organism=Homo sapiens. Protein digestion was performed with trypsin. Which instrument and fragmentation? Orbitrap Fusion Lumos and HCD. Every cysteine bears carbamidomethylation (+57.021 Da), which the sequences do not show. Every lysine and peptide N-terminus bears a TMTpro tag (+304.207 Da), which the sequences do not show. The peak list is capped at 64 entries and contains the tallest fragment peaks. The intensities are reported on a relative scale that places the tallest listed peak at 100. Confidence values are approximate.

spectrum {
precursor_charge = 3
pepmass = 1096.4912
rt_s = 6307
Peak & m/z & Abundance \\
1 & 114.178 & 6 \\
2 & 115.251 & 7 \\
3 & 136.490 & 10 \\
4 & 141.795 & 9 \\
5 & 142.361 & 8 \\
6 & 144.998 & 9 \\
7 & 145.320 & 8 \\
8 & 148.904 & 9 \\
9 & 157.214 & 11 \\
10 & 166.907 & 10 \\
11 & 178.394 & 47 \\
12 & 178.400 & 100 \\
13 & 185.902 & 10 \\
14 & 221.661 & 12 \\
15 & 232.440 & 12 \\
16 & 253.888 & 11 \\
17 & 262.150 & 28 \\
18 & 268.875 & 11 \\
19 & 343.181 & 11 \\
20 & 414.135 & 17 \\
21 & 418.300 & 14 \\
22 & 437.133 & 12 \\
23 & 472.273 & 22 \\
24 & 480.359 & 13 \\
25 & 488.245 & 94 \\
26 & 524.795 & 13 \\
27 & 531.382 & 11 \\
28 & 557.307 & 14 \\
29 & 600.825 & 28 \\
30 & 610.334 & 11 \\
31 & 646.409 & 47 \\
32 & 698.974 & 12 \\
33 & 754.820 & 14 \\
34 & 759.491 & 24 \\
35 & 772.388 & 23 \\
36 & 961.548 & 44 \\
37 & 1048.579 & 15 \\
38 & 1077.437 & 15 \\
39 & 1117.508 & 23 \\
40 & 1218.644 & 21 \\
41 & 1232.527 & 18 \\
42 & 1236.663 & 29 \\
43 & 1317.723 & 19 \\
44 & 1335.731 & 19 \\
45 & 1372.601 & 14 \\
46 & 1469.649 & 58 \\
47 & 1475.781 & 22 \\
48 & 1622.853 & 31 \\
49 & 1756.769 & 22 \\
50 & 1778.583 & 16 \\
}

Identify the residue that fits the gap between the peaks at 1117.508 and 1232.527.
Taking the difference yields 115.019, in agreement with aspartate (D), residue mass 115.027.

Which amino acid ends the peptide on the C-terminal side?
Arginine (R)

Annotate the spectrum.
262.150: y2, 418.300: b1, 488.245: y4, 531.382: b2, 646.409: b3, 759.491: b4, 772.388: y7, 961.548: b6, 1048.579: b7, 1117.508: y10, 1218.644: b9-18, 1232.527: y11, 1236.663: b9, 1317.723: b10-18, 1335.731: b10, 1372.601: y13-98, 1469.649: y14-98, 1475.781: b12-98, 1622.853: b13-98

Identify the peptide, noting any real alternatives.
LLDLSDSTSVAS[Phospho]FPS[Phospho]ADETDGNLPESR (confidence 98%)

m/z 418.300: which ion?
It is b1 at m/z 418.300: the first residue (L), charge 1+.